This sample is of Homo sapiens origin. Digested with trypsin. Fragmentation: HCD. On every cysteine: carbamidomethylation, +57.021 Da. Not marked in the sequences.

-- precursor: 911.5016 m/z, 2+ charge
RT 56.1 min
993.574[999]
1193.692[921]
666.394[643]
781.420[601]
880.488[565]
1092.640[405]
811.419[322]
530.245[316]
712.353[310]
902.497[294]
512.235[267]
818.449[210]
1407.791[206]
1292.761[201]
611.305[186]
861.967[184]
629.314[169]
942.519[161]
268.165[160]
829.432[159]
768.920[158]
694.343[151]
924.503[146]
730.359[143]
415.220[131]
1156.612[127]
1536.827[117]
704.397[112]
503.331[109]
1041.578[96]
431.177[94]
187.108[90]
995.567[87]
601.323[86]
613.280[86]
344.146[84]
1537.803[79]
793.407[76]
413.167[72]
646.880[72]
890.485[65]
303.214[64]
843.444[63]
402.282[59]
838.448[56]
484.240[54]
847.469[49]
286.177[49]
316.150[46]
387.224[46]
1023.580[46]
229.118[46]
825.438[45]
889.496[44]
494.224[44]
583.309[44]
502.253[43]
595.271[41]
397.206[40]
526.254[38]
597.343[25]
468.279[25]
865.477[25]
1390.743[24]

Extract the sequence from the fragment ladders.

The precursor is at m/z 911.5016, its charge is 2+, and its neutral mass is 1820.989 Da.

y series, reading in from the C-terminus, initial value water plus a proton (19.018):
y2 303.214: +284.196 = a gap consistent with K + R
y3 402.282: +99.068 = V
y4 503.331: +101.049 = T
y5 666.394: +163.063 = Y
y6 781.420: +115.026 = D
y7 880.488: +99.068 = V
y8 993.574: +113.086 = L/I
y9 1092.640: +99.066 = V
y10 1193.692: +101.052 = T
y11 1292.761: +99.069 = V
y12 1407.791: +115.030 = D
y13 1536.827: +129.036 = E
End of the y ladder to MH+: 285.17 = a gap that this step does not resolve

Beginning at a proton (1.007), read the b ions from the N-terminus:
b2 187.108: +186.101 = a gap consistent with S + V
b3 286.177: +99.069 = V
b4 415.220: +129.043 = E
b5 530.245: +115.025 = D
b6 629.314: +99.069 = V
b7 730.359: +101.045 = T
b8 829.432: +99.073 = V
b9 942.519: +113.087 = L/I
b10 1041.578: +99.059 = V
b11 1156.612: +115.034 = D

What the steps support is <gap 186.101>VEDVTVLVDYTV<gap 284.196>; they leave the rest open. Read L as L or I.

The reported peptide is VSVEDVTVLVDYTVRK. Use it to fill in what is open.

VS weighs 186.100, for the gap of 186.101.
RK weighs 284.196, for the gap of 284.196.
The peptide's calculated mass is 1820.988 Da.

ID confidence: high
Fragment ions: 303.214 (y2 +RK), 402.282 (y3 +V), 503.331 (y4 +T), 666.394 (y5 +Y), 781.420 (y6 +D), 880.488 (y7 +V), 993.574 (y8 +L), 1092.640 (y9 +V), 1193.692 (y10 +T), 597.343 (y10++), 1292.761 (y11 +V), 646.880 (y11++), 1407.791 (y12 +D), 704.397 (y12++), 1536.827 (y13 +E), 768.920 (y13++), 818.449 (y14++ +V), 861.967 (y15++ +S), 187.108 (b2 +VS), 286.177 (b3 +V), 415.220 (b4 +E), 530.245 (b5 +D), 629.314 (b6 +V), 730.359 (b7 +T), 829.432 (b8 +V), 942.519 (b9 +L), 1041.578 (b10 +V), 1156.612 (b11 +D), 838.448 (b15++), 1390.743 (y12-NH3), 268.165 (b3-H2O), 397.206 (b4-H2O), 512.235 (b5-H2O), 611.305 (b6-H2O), 712.353 (b7-H2O), 811.419 (b8-H2O), 924.503 (b9-H2O), 1023.580 (b10-H2O), 387.224 (a4), 502.253 (a5), 601.323 (a6), 902.497 (p-H2O++), 229.118 (int(VE)), 316.150 (int(SVE)), 344.146 (int(VED)), 431.177 (int(SVED))